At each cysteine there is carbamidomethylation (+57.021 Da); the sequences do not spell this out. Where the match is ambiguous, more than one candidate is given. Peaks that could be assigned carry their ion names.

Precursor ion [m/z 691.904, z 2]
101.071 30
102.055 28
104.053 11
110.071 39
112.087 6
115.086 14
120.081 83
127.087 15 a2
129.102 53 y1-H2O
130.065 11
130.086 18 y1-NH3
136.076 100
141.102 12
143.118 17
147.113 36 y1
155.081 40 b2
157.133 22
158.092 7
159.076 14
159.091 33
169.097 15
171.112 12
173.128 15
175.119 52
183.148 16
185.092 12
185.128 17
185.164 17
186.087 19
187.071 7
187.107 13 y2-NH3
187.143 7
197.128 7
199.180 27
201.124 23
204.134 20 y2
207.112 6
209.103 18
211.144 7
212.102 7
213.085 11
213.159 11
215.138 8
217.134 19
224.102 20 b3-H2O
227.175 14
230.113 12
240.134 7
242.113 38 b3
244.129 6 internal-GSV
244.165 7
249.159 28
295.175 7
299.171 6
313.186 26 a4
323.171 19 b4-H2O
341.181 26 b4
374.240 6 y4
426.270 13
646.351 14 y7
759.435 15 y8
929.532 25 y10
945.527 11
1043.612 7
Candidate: PGSVLGLLGTNGIGK
Probability: 0.99
PTMs: none
Chemical formula: C61H107N17O19
Calculated monoisotopic mass: 1381.7929 Da
Cleavages seen: 9 of 14
Protein: ABC transporter domain-containing protein (PANT1444_LOCUS18711, A0A7S0NDG4)
Location: 61-75
Measured neutral mass: 1381.793 Da
Stretches of unproven order: P1-G2, G6-L7, G9-N11, G12-I13

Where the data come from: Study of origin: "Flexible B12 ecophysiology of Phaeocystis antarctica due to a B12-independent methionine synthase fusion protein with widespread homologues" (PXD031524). The sample under study is from Phaeocystis antarctica. The proteins were cleaved with trypsin. The mass spectrometer was Q Exactive.